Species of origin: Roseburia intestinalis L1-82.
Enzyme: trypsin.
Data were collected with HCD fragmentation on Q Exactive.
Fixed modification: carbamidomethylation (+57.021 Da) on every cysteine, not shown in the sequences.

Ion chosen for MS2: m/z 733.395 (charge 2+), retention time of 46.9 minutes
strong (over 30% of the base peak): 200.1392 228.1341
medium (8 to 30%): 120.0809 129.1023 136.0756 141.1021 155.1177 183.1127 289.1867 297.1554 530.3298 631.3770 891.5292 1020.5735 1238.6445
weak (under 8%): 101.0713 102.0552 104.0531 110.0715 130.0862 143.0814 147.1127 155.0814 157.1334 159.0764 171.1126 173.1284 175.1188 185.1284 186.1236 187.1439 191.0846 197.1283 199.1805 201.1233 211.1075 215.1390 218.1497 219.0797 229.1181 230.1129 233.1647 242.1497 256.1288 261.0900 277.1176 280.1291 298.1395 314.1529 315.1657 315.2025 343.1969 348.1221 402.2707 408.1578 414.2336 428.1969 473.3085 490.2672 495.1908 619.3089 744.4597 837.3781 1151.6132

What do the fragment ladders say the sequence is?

Precursor m/z 733.395, charge 2+, neutral mass 1464.775 Da.

y-ion ladder, read starting at the C-terminus, from H2O plus a proton (19.018):
y1 147.1127: +128.0949 = K
y2 218.1497: +71.0370 = A
y3 289.1867: +71.0370 = A
y4 402.2707: +113.0840 = L/I
y5 473.3085: +71.0378 = A
y6 530.3298: +57.0213 = G
y7 631.3770: +101.0472 = T
y8 744.4597: +113.0827 = L/I
y9 891.5292: +147.0695 = F
y10 1020.5735: +129.0443 = E
y11 1151.6132: +131.0397 = M
y12 1238.6445: +87.0313 = S
MH+ - last y ion: 227.14 = a gap consistent with A + R, or L/I + N, or Q + V

b ladder as read from the N-terminus, with a proton (1.007) as the base:
b2 228.1341: +227.1268 = a gap consistent with A + R, or L/I + N, or Q + V
b3 315.1657: +87.0316 = S

Reading, N- to C-terminus: [227.1268 Da]SMEFLTGALAAK (unresolved stretches are given as masses). Read L as L or I.

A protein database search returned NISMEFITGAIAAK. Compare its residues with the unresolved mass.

227.1268: NI, 227.127 by calculation
Whole peptide: calculated 1464.765 Da, measured 1464.775.

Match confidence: firm, 99%
Fragment ions: y1 = 147.1127, y2 = 218.1497, y3 = 289.1867, y4 = 402.2707, y5 = 473.3085, y6 = 530.3298, y7 = 631.3770, y8 = 744.4597, y9 = 891.5292, y10 = 1020.5735, y11 = 1151.6132, y12 = 1238.6445, b2 = 228.1341, b3 = 315.1657, y1-H2O = 129.1023, y1-NH3 = 130.0862, y2-NH3 = 201.1233, b2-NH3 = 211.1075, b3-H2O = 297.1554, b3-NH3 = 298.1395, b4-H2O = 428.1969, a2 = 200.1392, internal-AA = 143.0814, internal-AI-CO = 157.1334, internal-TG = 159.0764, internal-AI = 185.1284, internal-IT-CO = 187.1439, internal-SM-CO = 191.0846, internal-IT-H2O = 197.1283, internal-IT = 215.1390, internal-SM = 219.0797, internal-TGA = 230.1129, internal-GAI = 242.1497, internal-ME = 261.0900, internal-EF = 277.1176, internal-ITGA = 343.1969, internal-SME = 348.1221, internal-MEF = 408.1578, internal-SMEF = 495.1908, Imm-E = 102.0552, Imm-M = 104.0531, Imm-F = 120.0809